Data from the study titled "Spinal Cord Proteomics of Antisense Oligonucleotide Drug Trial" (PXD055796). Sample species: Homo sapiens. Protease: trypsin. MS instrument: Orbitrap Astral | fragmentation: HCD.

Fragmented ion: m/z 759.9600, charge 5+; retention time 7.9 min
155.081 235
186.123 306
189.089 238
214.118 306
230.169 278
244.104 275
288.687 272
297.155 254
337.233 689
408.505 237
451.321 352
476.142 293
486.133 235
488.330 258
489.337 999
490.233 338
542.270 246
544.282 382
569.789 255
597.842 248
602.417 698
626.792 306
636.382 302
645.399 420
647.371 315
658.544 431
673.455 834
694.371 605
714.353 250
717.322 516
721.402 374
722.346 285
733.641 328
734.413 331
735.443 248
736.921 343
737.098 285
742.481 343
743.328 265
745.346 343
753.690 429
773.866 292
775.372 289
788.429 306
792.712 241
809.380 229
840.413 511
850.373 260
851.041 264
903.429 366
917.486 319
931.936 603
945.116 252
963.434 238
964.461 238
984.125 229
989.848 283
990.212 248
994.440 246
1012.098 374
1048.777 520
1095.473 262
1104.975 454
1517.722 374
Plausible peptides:
1. [+304.2071]-ALLAC[+57.0215]EADVNVQDDDGSTALMC[+57.0215]AC[+57.0215]EHGHK[+304.2071], probability 90%
Elemental formula: C143[13C]14H253N41[15N]4O55S4
Calculated mass: 3794.7618 Da
Precursor error: +0.5 ppm
Cleavages seen: 11 of 28
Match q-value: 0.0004
Source protein: KN motif and ankyrin repeat domain-containing protein 2 (KANK2, Q63ZY3)
Neutral mass: 3794.764 Da
Matched peaks: {"y1 +K[+304.2071]": 451.321, "y3 +GH": 645.399, "y9²⁺": 717.322, "y10²⁺ +L": 773.866, "y11²⁺ +A": 809.380, "y13²⁺ +ST": 903.429, "y14²⁺ +G": 931.936, "y20³⁺": 850.373, "b2 +[+304.2071]-AL": 489.337, "b3 +L": 602.417, "b4 +A": 673.455, "y17-H2O²⁺": 1095.473, "int(C[+57.0215]EAD)": 476.142}